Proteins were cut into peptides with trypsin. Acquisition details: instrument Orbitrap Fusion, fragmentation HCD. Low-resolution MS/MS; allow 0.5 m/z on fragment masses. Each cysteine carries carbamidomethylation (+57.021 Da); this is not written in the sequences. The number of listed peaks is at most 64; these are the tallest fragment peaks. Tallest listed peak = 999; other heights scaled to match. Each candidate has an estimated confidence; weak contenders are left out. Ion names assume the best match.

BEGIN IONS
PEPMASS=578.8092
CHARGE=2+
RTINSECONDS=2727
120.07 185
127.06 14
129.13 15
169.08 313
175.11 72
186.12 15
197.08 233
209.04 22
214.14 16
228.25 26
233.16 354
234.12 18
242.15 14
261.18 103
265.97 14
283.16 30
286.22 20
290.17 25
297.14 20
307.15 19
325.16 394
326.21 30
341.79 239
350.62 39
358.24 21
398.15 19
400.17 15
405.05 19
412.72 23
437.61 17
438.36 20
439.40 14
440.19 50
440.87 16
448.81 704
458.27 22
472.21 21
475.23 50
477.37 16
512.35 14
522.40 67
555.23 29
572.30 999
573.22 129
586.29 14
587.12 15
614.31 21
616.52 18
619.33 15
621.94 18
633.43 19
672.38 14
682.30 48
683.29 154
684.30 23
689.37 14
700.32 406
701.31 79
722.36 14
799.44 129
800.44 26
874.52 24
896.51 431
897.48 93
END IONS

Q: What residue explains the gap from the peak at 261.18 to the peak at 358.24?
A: The spacing comes out at 97.06. That corresponds to proline (P), residue mass 97.05.

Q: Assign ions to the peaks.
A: {"175.11": "y1 +R", "290.17": "y2 +D", "475.23": "y4 +GQ", "572.30": "y5 +P", "700.32": "y6 +Q", "350.62": "y6(2+)", "799.44": "y7 +V", "896.51": "y8 +P", "448.81": "y8(2+)", "522.40": "y9(2+) +F", "261.18": "b2 +LF", "358.24": "b3 +P", "458.27": "y4-17", "555.23": "y5-17", "683.29": "y6-17", "341.79": "y6-18(2+)", "233.16": "a2", "120.07": "imm F", "573.22": "y5 isotope", "684.30": "y6-17 isotope", "701.31": "y6 isotope", "800.44": "y7 isotope", "897.48": "y8 isotope"}

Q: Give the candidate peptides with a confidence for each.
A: LFPVQPGQDR (confidence 99%)

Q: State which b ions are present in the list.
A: b2 and b3.

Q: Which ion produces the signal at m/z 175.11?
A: That peak, m/z 175.11, is y1: the last residue (R), charge 1+.

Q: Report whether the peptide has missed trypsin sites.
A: None present.